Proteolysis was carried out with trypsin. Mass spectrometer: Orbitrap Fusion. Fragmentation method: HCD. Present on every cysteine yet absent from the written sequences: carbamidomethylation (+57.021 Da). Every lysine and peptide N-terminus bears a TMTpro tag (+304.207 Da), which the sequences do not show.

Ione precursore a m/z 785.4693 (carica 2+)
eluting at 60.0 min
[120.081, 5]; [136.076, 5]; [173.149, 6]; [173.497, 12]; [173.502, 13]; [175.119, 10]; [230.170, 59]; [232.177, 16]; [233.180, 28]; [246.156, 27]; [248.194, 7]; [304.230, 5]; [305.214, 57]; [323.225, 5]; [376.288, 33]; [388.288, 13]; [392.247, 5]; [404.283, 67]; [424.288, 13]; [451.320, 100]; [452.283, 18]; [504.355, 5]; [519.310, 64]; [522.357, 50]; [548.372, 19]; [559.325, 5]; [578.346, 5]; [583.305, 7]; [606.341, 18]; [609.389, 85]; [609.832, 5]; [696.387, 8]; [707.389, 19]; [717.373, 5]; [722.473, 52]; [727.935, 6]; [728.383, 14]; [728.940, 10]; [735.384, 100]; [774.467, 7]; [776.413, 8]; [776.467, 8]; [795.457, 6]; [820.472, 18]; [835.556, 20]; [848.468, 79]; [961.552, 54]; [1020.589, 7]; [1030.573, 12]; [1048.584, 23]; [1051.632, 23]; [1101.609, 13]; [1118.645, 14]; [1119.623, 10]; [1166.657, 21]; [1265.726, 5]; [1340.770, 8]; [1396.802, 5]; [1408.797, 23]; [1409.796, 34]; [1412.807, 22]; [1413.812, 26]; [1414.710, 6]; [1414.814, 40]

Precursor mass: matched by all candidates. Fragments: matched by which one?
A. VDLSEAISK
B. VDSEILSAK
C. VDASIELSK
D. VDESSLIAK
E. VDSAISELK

Select B (VDSEILSAK). Match counts for b and y ions: 8 for A, 15 for B, 6 for C, 10 for D and 7 for E.

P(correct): 99%
Assignments: 305.214 -> cleaved tag; 376.288 -> a1; 404.283 -> b1; 451.320 -> y1; 519.310 -> b2; 522.357 -> y2; 578.346 -> a3; 606.341 -> b3; 609.389 -> y3; 707.389 -> a4; 717.373 -> b4-H2O; 722.473 -> y4; 735.384 -> b4; 776.467 -> p-H2O++; 820.472 -> a5; 835.556 -> y5; 848.468 -> b5; 961.552 -> b6; 1020.589 -> a7; 1030.573 -> b7-H2O; 1048.584 -> b7; 1051.632 -> y7; 1101.609 -> b8-H2O; 1119.623 -> b8; 1166.657 -> y8